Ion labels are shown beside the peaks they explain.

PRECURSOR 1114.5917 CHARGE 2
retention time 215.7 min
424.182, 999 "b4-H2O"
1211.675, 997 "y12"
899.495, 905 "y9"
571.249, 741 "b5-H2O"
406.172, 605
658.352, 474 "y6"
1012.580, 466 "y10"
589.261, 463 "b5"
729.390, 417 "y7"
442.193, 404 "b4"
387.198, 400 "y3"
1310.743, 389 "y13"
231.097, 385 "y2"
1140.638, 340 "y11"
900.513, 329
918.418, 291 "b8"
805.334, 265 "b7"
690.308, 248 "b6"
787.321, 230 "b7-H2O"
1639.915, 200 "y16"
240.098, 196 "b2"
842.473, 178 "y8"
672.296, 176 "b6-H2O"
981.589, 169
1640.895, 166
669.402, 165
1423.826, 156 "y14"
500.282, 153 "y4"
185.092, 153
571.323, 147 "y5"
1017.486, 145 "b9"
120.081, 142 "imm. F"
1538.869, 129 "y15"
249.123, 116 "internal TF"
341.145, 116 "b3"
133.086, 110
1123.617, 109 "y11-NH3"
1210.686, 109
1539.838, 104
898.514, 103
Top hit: (-17.03)-QQTTFTDLVAQLGLASALRPD (0.99)
Elemental formula: C98H158N26O33; Theoretical neutral mass: 2227.1485 Da; Mass error: +9.1 ppm; Explained intensity: 84%; Bonds covered: 18 of 20; Species: Homo sapiens; Residues the ladder does not order: Q1-Q2, P20-D21

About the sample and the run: This sample is of Homo sapiens origin. Sample conditions: material: breast tumour tissue (FFPE) spiked with super-SILAC mix. Precursors were fragmented using HCD.